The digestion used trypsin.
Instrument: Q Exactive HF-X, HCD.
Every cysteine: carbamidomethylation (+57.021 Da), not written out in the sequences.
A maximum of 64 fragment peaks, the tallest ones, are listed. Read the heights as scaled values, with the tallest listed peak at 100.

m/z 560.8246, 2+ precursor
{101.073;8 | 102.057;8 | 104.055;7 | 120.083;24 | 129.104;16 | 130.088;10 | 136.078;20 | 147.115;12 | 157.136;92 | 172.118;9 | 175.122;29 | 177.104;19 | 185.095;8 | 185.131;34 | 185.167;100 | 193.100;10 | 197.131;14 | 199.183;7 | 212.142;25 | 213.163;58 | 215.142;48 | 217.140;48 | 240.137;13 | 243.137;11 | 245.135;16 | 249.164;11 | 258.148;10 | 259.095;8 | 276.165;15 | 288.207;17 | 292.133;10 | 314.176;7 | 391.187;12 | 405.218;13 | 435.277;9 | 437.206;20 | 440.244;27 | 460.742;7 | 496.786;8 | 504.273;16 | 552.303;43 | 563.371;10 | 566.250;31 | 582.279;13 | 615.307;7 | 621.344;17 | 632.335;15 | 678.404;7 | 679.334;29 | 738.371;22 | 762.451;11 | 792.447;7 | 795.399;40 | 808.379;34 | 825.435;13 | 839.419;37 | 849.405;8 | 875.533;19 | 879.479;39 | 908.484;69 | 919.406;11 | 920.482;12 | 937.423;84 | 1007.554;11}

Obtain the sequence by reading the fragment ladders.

In neutral form, the 2+ precursor at m/z 560.8246 has a mass of 1119.635 Da.

y-ion series, C-terminus onward, starting at 19.018 (water plus a proton):
y1 147.115: +128.097 = K
y3 391.187: +244.072 = tentatively D + E, or M(+15.99) + P, order unknown
y4 504.273: +113.086 = L/I
y5 632.335: +128.062 = Q
y6 795.399: +163.064 = Y
y7 908.484: +113.085 = L/I
y8 1007.554: +99.070 = V
Last y -> MH+ (whole peptide): 113.09 = L/I

Combined: LVLYQL[gap 244.072]K. These steps give only the mass of each gap. Mass does not tell L from I, so L stands for either.

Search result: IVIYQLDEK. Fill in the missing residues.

The gap of 244.072 is DE, calculated 244.070.
Calculated mass 1119.618 Da; observed 1119.635 Da.

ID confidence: near certain
Peaks accounted for: 101.073 -> Q immonium | 102.057 -> E immonium | 129.104 -> y1-H2O | 130.088 -> y1-NH3 | 136.078 -> Y immonium | 147.115 -> y1 | 185.167 -> a2 | 213.163 -> b2 | 258.148 -> y2-H2O | 391.187 -> y3 | 405.218 -> IYQ internal | 504.273 -> y4 | 615.307 -> y5-NH3 | 632.335 -> y5 | 795.399 -> y6 | 908.484 -> y7 | 1007.554 -> y8
Probable second peptide in the scan: AIEEIEMMR [z=2] - 175.122 -> y1 | 185.131 -> b2 | 314.176 -> b3 | 437.206 -> y3 | 566.250 -> y4 | 679.334 -> y5 | 808.379 -> y6 | 937.423 -> y7